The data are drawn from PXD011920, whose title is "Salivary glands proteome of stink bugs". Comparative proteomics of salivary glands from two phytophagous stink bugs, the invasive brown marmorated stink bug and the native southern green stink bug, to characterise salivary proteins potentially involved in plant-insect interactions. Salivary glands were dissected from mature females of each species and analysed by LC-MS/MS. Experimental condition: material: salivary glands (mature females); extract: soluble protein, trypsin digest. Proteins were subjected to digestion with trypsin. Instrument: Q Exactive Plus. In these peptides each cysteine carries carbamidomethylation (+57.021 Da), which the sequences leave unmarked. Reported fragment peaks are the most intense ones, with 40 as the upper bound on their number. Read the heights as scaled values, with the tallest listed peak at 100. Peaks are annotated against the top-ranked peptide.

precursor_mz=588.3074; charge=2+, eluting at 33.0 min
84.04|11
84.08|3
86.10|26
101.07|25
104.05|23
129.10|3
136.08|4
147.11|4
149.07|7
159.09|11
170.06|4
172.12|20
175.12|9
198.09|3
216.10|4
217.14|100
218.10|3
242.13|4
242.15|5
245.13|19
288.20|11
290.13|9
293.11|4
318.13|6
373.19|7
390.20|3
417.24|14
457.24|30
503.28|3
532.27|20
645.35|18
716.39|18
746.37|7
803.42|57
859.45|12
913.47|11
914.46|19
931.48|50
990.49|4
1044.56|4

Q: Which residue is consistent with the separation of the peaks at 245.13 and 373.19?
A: The peaks are 128.06 apart, matching glutamine (Q) with residue mass 128.06.

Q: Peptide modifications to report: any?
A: Nope.

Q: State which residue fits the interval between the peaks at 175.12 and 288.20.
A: The residue matching the gap of 113.08 is leucine or isoleucine (L/I), residue mass 113.08.

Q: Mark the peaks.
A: 175.12: y1, 288.20: y2, 417.24: y3, 532.27: y4, 645.35: y5, 716.39: y6, 803.42: y7, 931.48: y8, 1044.56: y9, 245.13: b2, 373.19: b3, 913.47: y8-H2O, 914.46: y8-NH3, 457.24: y8-H2O^2+, 217.14: a2, 198.09: internal QS-H2O, 216.10: internal QS, 242.15: internal IQ, 84.04: immonium E-H2O, 86.10: immonium L/I, 101.07: immonium Q, 104.05: immonium M

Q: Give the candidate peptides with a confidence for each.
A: MIQSALDELR
Certainty: 0.99